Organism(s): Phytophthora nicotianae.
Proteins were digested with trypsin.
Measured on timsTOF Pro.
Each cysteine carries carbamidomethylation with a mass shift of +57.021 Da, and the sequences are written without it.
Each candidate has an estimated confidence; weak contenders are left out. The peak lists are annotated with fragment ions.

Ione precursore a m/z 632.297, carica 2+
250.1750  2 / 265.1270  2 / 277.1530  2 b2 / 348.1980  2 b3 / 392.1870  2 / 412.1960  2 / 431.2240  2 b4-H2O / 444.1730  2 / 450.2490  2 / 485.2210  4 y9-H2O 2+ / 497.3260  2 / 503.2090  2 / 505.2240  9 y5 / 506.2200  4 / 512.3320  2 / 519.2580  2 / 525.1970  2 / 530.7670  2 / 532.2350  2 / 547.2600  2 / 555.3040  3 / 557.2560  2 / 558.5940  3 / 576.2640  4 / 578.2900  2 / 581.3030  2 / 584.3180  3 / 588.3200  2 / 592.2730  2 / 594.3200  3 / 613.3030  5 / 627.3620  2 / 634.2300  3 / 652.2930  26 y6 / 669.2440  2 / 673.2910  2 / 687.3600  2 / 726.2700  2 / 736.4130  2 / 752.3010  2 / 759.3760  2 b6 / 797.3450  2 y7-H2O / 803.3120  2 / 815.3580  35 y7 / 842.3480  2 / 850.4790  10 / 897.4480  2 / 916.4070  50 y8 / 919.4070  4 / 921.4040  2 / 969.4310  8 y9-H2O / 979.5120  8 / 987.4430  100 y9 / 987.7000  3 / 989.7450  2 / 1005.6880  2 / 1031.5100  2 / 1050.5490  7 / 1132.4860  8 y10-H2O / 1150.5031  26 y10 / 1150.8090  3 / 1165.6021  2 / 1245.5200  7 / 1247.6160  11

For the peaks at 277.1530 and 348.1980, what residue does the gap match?
The interval measures 71.0450 and matches alanine (A), residue mass 71.0371.

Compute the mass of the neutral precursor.
Evaluating 2 × (m/z − 1.00728) gives 1262.579 Da.

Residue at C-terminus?
Lysine, symbol K.

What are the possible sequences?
{"LYATYFGGDEK": "99%"}